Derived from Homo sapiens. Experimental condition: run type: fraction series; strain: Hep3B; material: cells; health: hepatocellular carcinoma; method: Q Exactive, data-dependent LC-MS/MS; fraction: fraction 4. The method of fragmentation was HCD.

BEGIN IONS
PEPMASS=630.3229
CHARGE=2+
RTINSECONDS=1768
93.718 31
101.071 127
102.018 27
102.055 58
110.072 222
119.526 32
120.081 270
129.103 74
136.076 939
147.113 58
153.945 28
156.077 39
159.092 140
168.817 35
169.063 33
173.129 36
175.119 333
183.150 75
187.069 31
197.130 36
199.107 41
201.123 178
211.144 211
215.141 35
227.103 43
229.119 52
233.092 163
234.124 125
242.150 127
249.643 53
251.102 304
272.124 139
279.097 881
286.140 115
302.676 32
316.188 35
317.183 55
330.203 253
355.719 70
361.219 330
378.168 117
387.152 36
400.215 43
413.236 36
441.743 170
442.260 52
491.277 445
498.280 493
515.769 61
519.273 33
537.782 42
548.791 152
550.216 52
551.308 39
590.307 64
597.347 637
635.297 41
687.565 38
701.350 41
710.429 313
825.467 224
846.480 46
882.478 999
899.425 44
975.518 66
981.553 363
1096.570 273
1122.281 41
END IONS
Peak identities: imm H at 110.072, imm Y at 136.076, y1 at 175.119, internal DI-CO at 201.123, internal DI at 229.119, a2 at 251.102, internal DVG at 272.124, b2 at 279.097, internal GDI at 286.140, y6++ at 355.719, y3 at 361.219, b3 at 378.168, internal DVGD at 387.152, y7++ at 413.236, y8++ at 441.743, y9++ at 491.277, y4 at 498.280, y10++ at 548.791, b5 at 550.216, y5 at 597.347, y6 at 710.429, y8 at 882.478, b8 at 899.425, y9 at 981.553, y10 at 1096.570
Putative peptide: YDVGDIVHSVR (99%)
Mods: none; Chemical formula: C55H86N16O18; Backbone bonds with an ion: 9 of 10; Measured neutral mass: 1258.631 Da; Order not shown by the fragments: S9-V10